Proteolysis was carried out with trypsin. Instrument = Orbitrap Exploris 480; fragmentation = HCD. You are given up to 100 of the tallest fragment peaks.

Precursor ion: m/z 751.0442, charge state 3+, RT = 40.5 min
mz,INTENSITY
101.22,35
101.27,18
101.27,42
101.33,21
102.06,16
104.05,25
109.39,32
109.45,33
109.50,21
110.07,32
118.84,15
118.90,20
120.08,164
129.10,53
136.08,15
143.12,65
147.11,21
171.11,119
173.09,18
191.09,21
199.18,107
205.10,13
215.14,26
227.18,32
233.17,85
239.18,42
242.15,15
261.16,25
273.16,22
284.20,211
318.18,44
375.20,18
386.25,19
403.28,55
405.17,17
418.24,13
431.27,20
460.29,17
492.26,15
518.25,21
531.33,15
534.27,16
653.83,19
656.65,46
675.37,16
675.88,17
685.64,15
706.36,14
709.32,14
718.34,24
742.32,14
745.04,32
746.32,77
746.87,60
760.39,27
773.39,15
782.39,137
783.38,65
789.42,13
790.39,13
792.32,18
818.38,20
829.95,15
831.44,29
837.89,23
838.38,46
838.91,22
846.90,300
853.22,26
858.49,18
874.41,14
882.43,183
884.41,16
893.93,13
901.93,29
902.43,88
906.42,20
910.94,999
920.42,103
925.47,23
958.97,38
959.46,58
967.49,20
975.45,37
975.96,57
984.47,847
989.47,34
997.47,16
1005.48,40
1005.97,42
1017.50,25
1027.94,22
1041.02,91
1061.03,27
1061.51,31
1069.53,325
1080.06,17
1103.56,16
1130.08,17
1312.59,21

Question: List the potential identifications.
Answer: LGLFGAEAWSEEMRRELEK [confident]

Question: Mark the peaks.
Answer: 147.11 -> y1; 653.83 -> y10²⁺; 746.87 -> y11²⁺; 782.39 -> y12²⁺; 846.90 -> y13²⁺; 882.43 -> y14²⁺; 910.94 -> y15²⁺; 984.47 -> y16²⁺; 656.65 -> y16³⁺; 1041.02 -> y17²⁺; 1069.53 -> y18²⁺; 171.11 -> b2; 284.20 -> b3; 431.27 -> b4; 129.10 -> y1-H2O; 901.93 -> y15-H2O²⁺; 902.43 -> y15-NH3²⁺; 975.96 -> y16-NH3²⁺; 143.12 -> a2; 745.04 -> prec-H2O³⁺; 205.10 -> internal-FG; 233.17 -> internal-LF-CO; 261.16 -> internal-LF; 318.18 -> internal-GLF; 375.20 -> internal-GLFG; 102.06 -> imm E; 104.05 -> imm M; 120.08 -> imm F
Apparently also in the isolation window: SMEEKLAAEIMDAANNTGGAVK/3 at m/z 750.70, with 760.39 -> y8; 831.44 -> y9; 989.47 -> b9; 1017.50 -> y11